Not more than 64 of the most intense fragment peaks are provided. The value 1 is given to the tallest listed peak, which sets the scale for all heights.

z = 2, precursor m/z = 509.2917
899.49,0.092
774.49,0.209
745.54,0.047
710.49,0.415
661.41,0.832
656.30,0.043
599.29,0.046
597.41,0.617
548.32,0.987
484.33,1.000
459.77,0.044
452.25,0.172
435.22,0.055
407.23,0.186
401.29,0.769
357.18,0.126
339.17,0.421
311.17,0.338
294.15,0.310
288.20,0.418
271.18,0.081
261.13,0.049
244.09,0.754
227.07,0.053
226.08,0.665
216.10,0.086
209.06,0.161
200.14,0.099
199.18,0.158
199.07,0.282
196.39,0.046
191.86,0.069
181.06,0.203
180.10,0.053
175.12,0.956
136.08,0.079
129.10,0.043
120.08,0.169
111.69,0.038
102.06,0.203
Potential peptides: {"ENLLM[Oxidation]LIR": "confident"}
Modifications: oxidation on M5
Molecular formula: C44H80N12O13S
Intensity explained: 78%
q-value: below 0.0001
From protein: Surfactin synthase subunit 2 (srfAB, Q04747)
Protein positions: 3539-3546
Measured neutral mass: 1016.569 Da
Residues the ladder does not order: E1-N2
Annotated peaks: y4-CH4SO+ 484.33; y4+ 548.32; y1+ 175.12; y5+ 661.41; y3+ 401.29; b2+ 244.09; b2-H2O+ 226.08; y5-CH4SO+ 597.41; b3-H2O+ 339.17; y2+ 288.20; y6-CH4SO+ 710.49; y6+ 774.49; a1+ 102.06; b4-H2O+ 452.25; b3+ 357.18; a2+ 216.10; y2-NH3+ 271.18; b2-NH3+ 227.07; internal LM[Oxidation] 261.13; b5-H2O+ 599.29

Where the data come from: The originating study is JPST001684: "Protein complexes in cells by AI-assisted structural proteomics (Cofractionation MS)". The sample is from Bacillus subtilis subsp. subtilis str. 168. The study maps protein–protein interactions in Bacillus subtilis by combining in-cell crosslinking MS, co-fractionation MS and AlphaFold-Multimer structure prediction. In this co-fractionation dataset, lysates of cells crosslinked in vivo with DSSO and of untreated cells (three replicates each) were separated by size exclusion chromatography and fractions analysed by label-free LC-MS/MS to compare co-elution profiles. Recorded for this sample: strain: 168. The digestion used trypsin. Spectrometer: Q Exactive.